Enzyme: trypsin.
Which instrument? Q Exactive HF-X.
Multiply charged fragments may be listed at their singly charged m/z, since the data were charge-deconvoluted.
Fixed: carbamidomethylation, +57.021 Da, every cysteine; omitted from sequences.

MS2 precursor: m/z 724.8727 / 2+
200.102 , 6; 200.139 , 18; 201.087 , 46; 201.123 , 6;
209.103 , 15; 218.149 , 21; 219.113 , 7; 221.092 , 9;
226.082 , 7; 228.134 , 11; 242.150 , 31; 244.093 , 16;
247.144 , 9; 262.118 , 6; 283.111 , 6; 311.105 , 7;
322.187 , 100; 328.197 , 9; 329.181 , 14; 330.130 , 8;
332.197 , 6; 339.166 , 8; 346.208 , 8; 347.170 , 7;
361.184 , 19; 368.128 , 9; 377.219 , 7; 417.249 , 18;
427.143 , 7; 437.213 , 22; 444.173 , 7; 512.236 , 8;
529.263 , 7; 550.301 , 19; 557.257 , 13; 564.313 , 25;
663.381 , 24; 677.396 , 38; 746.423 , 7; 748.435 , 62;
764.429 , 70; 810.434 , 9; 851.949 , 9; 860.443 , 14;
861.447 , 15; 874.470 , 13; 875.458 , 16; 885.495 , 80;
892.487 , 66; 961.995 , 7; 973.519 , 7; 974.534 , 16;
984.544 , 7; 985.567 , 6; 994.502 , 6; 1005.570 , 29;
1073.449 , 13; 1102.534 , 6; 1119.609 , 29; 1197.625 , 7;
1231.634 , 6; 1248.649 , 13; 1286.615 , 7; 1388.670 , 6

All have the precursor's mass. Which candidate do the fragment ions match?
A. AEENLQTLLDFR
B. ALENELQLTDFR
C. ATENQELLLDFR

Choice A (AEENLQTLLDFR). b and y ions that find a matching peak: 13 for A, 4 for B and 4 for C.

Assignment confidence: high, 99%
Assignments:
- 322.187: y2+
- 437.213: y3+
- 550.301: y4+
- 663.381: y5+
- 764.429: y6+
- 892.487: y7+
- 1005.570: y8+
- 1119.609: y9+
- 1248.649: y10+
- 201.087: b2+
- 330.130: b3+
- 444.173: b4+
- 557.257: b5+
- 746.423: y6-H2O+
- 874.470: y7-H2O+
- 875.458: y7-NH3+
- 1231.634: y10-NH3+
- 427.143: b4-NH3+
- 529.263: a5+
- 200.139: int(NL-CO)
- 226.082: int(EN-H2O)
- 228.134: int(NL)
- 242.150: int(LQ)
- 244.093: int(EN)